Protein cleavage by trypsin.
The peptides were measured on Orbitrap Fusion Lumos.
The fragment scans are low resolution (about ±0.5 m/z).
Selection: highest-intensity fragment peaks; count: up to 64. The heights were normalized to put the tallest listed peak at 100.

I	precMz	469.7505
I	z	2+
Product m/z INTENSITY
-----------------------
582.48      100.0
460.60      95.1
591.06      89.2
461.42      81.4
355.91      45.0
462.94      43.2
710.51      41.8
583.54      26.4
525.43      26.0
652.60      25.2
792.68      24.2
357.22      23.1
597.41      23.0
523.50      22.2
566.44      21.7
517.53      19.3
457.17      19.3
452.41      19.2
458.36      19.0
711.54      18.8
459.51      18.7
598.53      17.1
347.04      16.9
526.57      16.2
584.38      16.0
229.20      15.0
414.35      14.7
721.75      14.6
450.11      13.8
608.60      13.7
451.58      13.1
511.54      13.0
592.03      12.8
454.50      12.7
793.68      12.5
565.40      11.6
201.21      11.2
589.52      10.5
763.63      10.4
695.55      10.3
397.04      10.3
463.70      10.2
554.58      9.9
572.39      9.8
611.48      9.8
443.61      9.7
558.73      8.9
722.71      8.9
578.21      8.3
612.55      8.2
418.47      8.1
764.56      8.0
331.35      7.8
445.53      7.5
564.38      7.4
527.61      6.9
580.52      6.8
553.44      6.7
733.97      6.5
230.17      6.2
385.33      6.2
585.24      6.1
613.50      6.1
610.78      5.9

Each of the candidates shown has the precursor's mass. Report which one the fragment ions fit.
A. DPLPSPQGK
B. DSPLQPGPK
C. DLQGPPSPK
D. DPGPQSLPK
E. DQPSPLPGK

C = DLQGPPSPK. The b and y ions that match come to 2 for A, 3 for B, 12 for C, 5 for D and 6 for E.

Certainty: 99%
Fragment ions:
- 201.21: a2
- 229.20: b2
- 331.35: y3
- 355.91: y7++
- 357.22: b3
- 414.35: b4
- 460.60: precursor-H2O++
- 525.43: y5
- 564.38: y6-H2O
- 565.40: y6-NH3
- 580.52: a6
- 582.48: y6
- 583.54: y6 isotope
- 710.51: y7
- 711.54: y7 isotope